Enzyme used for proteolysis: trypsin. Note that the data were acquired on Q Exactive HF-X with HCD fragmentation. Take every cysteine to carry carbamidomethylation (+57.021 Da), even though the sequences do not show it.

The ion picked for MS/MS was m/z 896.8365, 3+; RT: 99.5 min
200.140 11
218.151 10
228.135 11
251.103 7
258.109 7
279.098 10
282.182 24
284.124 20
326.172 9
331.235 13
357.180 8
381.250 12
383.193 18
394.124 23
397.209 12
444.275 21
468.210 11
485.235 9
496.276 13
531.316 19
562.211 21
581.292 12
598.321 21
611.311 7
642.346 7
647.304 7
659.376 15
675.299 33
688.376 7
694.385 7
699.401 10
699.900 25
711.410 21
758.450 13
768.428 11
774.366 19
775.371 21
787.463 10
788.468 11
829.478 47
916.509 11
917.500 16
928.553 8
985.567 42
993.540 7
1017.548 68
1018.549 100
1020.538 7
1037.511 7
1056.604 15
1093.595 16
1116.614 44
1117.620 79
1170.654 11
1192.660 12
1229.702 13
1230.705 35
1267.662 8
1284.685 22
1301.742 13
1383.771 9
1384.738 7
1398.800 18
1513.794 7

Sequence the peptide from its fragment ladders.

Precursor m/z 896.8365 at 3+ works out to 2687.488 Da neutral mass.

y series from the C-terminal end, starting value H2O + H+ (19.018):
y 444.275: +425.257 = an unresolved gap
y 531.316: +87.041 = S
y 659.376: +128.060 = Q
y 758.450: +99.074 = V
y 829.478: +71.028 = A
y 928.553: +99.075 = V
y 985.567: +57.014 = G
y 1056.604: +71.037 = A
y 1170.654: +114.050 = N
y 1284.685: +114.031 = N
y 1383.771: +99.086 = V
Beyond the last y ion, up to the whole peptide (MH+): 1304.72 = an unresolved gap

We read the b series from the N-terminus, starting from a proton (1.007):
b2 228.135: +227.128 = a gap that may be A + R, or L/I + N, or Q + V (this step gives no order)
b3 357.180: +129.045 = E
b4 485.235: +128.055 = Q
b5 598.321: +113.086 = L/I
b6 711.410: +113.089 = L/I
b7 768.428: +57.018 = G
b 1093.595: +325.167 = an unresolved gap
b 1192.660: +99.065 = V

The complement of y 1383.771 lies 113.07 from b 1192.660: L/I

What the steps support is <227.128>EQLLG<325.167>VLVNNAGVAVQS<425.257>; they leave the rest open. I and L are not distinguished.

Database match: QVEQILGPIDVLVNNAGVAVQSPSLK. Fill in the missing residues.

The gap of 227.128 is QV, calculated 227.127.
The gap of 325.167 is PID, calculated 325.164.
The gap of 425.257 is PSLK, calculated 425.264.
The whole peptide comes to 2687.486 Da, against 2687.488 measured.

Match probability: 0.99
Fragment ions: y4 444.275, y5 531.316, y6 659.376, y7 758.450, y8 829.478, y9 928.553, y10 985.567, y11 1056.604, y12 1170.654, y13 1284.685, y14 1383.771, b2 228.135, b3 357.180, b4 485.235, b5 598.321, b6 711.410, b7 768.428, b10 1093.595, b11 1192.660, y6-NH3 642.346, y13-NH3 1267.662, b4-NH3 468.210, b5-NH3 581.292, b6-NH3 694.385, a2 200.140, PID internal 326.172, ILGP internal 381.250, GPID internal 383.193
Looks chimeric with: YDDPALVTEVEDILAK, 2+, precursor 895.96. Ions: y2 218.151, b2 279.098, y3 331.235, b3 394.124, b6 675.299, b7 774.366, y7 787.463, y9 1017.548, y10 1116.614, y11 1229.702